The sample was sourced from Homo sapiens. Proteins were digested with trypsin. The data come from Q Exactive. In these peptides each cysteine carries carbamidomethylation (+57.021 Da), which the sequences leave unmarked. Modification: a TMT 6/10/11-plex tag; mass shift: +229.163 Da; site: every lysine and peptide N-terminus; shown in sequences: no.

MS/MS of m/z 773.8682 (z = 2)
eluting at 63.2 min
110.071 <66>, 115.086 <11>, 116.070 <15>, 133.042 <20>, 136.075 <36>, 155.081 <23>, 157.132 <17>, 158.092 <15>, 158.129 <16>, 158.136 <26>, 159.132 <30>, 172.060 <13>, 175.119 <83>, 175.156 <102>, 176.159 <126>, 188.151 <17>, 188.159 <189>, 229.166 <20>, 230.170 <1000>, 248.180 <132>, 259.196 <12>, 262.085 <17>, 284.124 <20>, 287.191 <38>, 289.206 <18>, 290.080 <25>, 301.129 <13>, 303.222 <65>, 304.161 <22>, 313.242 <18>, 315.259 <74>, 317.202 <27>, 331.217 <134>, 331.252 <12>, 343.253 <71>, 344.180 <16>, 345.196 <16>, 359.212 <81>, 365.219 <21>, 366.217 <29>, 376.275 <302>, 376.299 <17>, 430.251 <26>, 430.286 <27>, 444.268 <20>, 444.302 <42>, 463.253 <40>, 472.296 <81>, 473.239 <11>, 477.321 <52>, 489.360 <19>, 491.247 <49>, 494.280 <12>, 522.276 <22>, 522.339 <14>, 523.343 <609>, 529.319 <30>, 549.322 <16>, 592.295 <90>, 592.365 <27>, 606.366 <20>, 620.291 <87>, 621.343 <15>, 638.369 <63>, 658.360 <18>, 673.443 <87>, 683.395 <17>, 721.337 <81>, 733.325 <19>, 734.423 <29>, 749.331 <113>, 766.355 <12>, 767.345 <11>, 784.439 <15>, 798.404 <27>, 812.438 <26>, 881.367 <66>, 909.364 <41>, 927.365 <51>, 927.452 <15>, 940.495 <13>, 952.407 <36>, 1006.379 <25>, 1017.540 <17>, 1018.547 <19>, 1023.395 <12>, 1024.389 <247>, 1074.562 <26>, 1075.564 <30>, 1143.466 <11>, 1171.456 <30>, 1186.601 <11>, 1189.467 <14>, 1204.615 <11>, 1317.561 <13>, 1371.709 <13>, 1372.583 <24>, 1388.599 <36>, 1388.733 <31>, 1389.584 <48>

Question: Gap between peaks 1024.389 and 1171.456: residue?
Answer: The gap equals 147.067 and corresponds to phenylalanine (F), which has a residue mass of 147.068.

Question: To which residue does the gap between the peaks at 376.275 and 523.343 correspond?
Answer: The step is 147.068; phenylalanine (F) has residue mass 147.068 and matches it.

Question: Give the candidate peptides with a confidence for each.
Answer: TCEECN(deam)FK [99%]

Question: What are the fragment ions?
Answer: 376.275: y1, 523.343: y2, 638.369: y3, 798.404: y4, 331.217: b1, 491.247: b2, 620.291: b3, 749.331: b4, 909.364: b5, 1024.389: b6, 1171.456: b7, 621.343: y3-NH3, 473.239: b2-H2O, 1006.379: b6-H2O, 303.222: a1, 463.253: a2, 592.295: a3, 721.337: a4, 881.367: a5, 1143.466: a7, 133.042: imm C(cam), 230.170: cleaved tag

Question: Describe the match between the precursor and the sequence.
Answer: m/z (calc) = 773.8677; error = +0.6 ppm.

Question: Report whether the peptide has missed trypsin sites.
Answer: Missed cleavages: none.

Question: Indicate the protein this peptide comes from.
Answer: Integrin beta-4 (ITGB4, P16144), residues 647 to 654.

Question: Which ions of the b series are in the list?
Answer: b1, b2, b3, b4, b5, b6 and b7.